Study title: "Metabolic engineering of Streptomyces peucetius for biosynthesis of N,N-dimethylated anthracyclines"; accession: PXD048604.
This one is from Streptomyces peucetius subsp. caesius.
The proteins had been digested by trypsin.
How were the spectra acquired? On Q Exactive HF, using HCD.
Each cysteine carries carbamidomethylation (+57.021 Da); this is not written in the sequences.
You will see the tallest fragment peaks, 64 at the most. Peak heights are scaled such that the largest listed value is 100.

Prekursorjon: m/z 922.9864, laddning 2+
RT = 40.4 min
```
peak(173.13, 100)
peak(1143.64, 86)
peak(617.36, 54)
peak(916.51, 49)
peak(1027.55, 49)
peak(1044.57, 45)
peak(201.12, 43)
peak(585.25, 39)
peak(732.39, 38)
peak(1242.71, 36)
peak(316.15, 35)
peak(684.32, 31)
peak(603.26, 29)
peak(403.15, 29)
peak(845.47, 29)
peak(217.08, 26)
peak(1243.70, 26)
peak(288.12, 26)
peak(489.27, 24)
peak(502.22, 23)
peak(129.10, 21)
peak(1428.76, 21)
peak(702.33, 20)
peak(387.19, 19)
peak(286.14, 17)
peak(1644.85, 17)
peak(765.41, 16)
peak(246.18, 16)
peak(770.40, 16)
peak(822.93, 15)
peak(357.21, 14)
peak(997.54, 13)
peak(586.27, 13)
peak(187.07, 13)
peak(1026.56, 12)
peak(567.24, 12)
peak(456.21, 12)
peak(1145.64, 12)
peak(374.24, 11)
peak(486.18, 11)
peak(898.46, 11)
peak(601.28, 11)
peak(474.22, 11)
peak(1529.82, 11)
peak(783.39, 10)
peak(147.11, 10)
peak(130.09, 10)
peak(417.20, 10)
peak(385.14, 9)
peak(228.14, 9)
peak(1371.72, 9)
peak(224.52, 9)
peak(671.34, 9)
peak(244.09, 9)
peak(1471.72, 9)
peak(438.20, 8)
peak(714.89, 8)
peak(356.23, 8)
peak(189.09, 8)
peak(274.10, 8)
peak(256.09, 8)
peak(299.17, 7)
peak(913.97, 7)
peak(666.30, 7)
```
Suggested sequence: TVDTGEVVQAIDKDQVK (confidence 0.99)
Chemical formula: C78H133N21O30
Calculated monoisotopic mass: 1843.9527 Da
Error: +3.0 ppm
Bond coverage: 15 of 16
Stretches of unproven order: T1-V2
Annotated peaks: 173.13 a2, 1143.64 y10, 617.36 y5, 916.51 y8, 1027.55 y9-NH3, 1044.57 y9, 201.12 b2, 585.25 b6-H2O, 732.39 y6, 1242.71 y11, 316.15 b3, 684.32 b7-H2O, 603.26 b6, 403.15 int DTGE, 845.47 y7, 217.08 int DT, 288.12 int TGE, 489.27 y4, 129.10 y1-H2O, 1428.76 y13, 702.33 b7, 387.19 int TGEV, 286.14 int GEV, 1644.85 y15, 765.41 y14 2+, 246.18 y2, 822.93 y15 2+, 357.21 y3-NH3, 187.07 int GE, 1026.56 y9-H2O, 456.21 b5-H2O, 374.24 y3, 474.22 b5, 1529.82 y14, 783.39 b8-H2O, 147.11 y1, 130.09 y1-NH3, 417.20 b4, 228.14 int VQ, 244.09 int DQ, 1471.72 b14, 714.89 y13 2+, 356.23 y3-H2O, 189.09 int DT-CO, 274.10 int DTG, 256.09 int DTG-H2O, 299.17 int VQA